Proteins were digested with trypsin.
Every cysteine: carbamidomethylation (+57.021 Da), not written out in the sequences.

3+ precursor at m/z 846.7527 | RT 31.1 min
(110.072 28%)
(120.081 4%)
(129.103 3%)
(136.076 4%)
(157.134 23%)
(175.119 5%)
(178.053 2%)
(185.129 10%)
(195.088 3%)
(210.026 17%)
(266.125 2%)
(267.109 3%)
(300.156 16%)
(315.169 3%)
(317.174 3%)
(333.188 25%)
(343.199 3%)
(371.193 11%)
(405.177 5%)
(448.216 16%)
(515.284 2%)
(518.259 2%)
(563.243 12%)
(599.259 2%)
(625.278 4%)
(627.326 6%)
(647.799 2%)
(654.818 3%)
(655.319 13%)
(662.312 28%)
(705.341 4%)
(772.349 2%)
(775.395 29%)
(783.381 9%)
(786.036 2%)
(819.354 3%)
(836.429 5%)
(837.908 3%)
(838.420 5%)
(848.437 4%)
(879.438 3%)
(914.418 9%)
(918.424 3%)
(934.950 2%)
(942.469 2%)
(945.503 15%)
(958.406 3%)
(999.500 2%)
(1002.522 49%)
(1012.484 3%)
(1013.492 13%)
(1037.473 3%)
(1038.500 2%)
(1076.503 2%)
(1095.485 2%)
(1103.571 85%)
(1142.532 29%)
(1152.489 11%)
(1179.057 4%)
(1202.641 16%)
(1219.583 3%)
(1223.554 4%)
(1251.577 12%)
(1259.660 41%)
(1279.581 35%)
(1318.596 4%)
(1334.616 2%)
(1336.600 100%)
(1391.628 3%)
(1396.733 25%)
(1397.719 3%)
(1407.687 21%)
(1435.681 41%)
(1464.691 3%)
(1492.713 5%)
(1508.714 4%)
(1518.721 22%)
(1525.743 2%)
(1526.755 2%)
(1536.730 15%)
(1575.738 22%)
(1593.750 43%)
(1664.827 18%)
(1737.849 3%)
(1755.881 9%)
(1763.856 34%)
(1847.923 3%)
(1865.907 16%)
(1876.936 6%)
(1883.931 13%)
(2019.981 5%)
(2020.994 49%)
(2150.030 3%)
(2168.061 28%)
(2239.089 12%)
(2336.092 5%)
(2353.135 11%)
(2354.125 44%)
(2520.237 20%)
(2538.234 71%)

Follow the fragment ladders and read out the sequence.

The precursor m/z of 846.7527 at charge 3+ translates to a neutral mass of 2537.236 Da.

y-ion series, C-terminus onward, starting at 19.018 (water plus a proton):
y1 175.119: +156.101 = R
y3 333.188: +158.069 = a mass that would fit A + S, or G + T
y4 448.216: +115.028 = D
y5 563.243: +115.027 = D
y6 662.312: +99.069 = V
y7 775.395: +113.083 = L/I
y9 945.503: +170.108 = a mass that would fit A + V, or G + L/I
y10 1002.522: +57.019 = G
y11 1103.571: +101.049 = T
y12 1202.641: +99.070 = V
y13 1259.660: +57.019 = G
y14 1396.733: +137.073 = H
y ion 1755.881: +359.148 = an unread stretch
y ion 1883.931: +128.050 = Q
y ion 2020.994: +137.063 = H
y ion 2168.061: +147.067 = F
y ion 2239.089: +71.028 = A
y ion 2354.125: +115.036 = D
Difference between MH+ and the last y ion: 184.12 = a mass that would fit A + L/I

b ladder as read from the N-terminus, with a proton (1.007) as the base:
b2 185.129: +184.122 = a mass that would fit A + L/I
b3 300.156: +115.027 = D
b4 371.193: +71.037 = A
b5 518.259: +147.066 = F
b6 655.319: +137.060 = H
b7 783.381: +128.062 = Q
b8 914.418: +131.037 = M
b9 1013.492: +99.074 = V
b10 1142.532: +129.040 = E
b11 1279.581: +137.049 = H
b12 1336.600: +57.019 = G
b13 1435.681: +99.081 = V
b14 1536.730: +101.049 = T
b15 1593.750: +57.020 = G
b17 1763.856: +170.106 = a mass that would fit A + V, or G + L/I
b18 1876.936: +113.080 = L/I

What the steps support is {184.122}DAFHQMVEHGVTG{170.106}LVDD{158.069}R; they leave the rest open. L stands for leucine or isoleucine, which have the same mass.

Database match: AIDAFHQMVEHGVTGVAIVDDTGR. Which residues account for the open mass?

Gap 184.122 -> AI (184.121)
Gap 170.106 -> VA (170.106)
Gap 158.069 -> TG (158.069)
The whole peptide comes to 2537.233 Da, against 2537.236 measured.

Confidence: 0.99
Explained peaks:
110.072  imm. H
120.081  imm. F
157.134  a2
175.119  y1
185.129  b2
195.088  internal HG
266.125  internal HQ
267.109  internal EH
300.156  b3
315.169  internal GVTG
333.188  y3
343.199  a4
371.193  b4
448.216  y4
518.259  b5
563.243  y5
627.326  a6
655.319  b6
662.312  y6
775.395  y7
783.381  b7
837.908  b16-H2O^2+
914.418  b8
942.469  y18^2+
945.503  y9
1002.522  y10
1013.492  b9
1103.571  y11
1142.532  b10
1202.641  y12
1259.660  y13
1279.581  b11
1318.596  b12-H2O
1336.600  b12
1396.733  y14
1407.687  a13
1435.681  b13
1518.721  b14-H2O
1536.730  b14
1575.738  b15-H2O
1593.750  b15
1737.849  y17-H2O
1755.881  y17
1763.856  b17
1865.907  y18-H2O
1876.936  b18
1883.931  y18
2020.994  y19
2150.030  y20-H2O
2168.061  y20
2239.089  y21
2336.092  y22-H2O
2354.125  y22
2538.234  p